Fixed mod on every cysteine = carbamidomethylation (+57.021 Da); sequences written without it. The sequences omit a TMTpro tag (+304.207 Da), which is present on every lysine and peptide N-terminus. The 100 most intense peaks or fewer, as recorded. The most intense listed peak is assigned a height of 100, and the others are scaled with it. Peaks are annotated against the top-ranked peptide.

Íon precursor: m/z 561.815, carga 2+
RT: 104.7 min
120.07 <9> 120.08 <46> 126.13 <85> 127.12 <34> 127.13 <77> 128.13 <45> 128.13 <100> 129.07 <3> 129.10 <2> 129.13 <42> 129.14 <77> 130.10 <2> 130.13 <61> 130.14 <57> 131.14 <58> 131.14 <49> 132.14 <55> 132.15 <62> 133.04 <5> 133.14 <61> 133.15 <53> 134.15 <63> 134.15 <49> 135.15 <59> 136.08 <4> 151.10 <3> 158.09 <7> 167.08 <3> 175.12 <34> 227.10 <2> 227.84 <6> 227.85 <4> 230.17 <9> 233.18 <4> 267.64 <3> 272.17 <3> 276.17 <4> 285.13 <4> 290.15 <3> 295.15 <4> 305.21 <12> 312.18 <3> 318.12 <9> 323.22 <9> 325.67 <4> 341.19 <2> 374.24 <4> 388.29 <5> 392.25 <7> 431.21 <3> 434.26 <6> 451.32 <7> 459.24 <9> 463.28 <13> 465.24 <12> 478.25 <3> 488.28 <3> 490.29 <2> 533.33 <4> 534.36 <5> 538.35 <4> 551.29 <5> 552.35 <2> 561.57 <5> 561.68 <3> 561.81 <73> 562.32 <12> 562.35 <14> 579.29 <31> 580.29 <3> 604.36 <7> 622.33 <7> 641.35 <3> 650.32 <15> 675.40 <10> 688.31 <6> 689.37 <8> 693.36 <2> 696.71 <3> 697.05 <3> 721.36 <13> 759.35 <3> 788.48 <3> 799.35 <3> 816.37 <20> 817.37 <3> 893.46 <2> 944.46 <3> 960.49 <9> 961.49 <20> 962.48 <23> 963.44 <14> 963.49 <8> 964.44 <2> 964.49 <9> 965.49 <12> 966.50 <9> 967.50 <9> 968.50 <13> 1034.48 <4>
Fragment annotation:
175.12	y1
689.37	y6
434.26	b1
533.33	b2
604.36	b3
675.40	b4
788.48	b5
158.09	y1-17
318.12	y2-17
431.21	y3-17
561.81	precursor^2
133.04	immonium C(cam)
305.21	intact tag
126.13	tag reporter
127.12	tag reporter
127.13	tag reporter
128.13	tag reporter
128.13	tag reporter
129.13	tag reporter
129.14	tag reporter
130.13	tag reporter
130.14	tag reporter
131.14	tag reporter
131.14	tag reporter
132.14	tag reporter
132.15	tag reporter
133.14	tag reporter
133.15	tag reporter
134.15	tag reporter
134.15	tag reporter
135.15	tag reporter
562.32	precursor^2 13C
Top candidate: EVAALCR (prob. 99%)
Theoretical neutral mass: 1121.6188 Da | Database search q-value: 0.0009 | Taxon: Homo sapiens
Probable second peptide in the scan: CNAAFGANDFHR (3+, m/z 561.94): y2 312.18, y3 459.24, b2 579.29, b3 650.32, y5 688.31, b4 721.36, y6 759.35, y7 816.37, y8 963.44, y9 1034.48

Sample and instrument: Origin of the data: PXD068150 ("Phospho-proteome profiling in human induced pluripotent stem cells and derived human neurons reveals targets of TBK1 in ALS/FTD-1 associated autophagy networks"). This sample is of Homo sapiens origin. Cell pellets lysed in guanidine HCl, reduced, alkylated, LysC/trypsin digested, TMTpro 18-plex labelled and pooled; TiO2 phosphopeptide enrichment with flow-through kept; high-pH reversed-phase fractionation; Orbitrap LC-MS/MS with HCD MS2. Sample details: method: TMTpro 18-plex, Orbitrap HCD MS2. Protease used: trypsin. Fragmentation technique: HCD.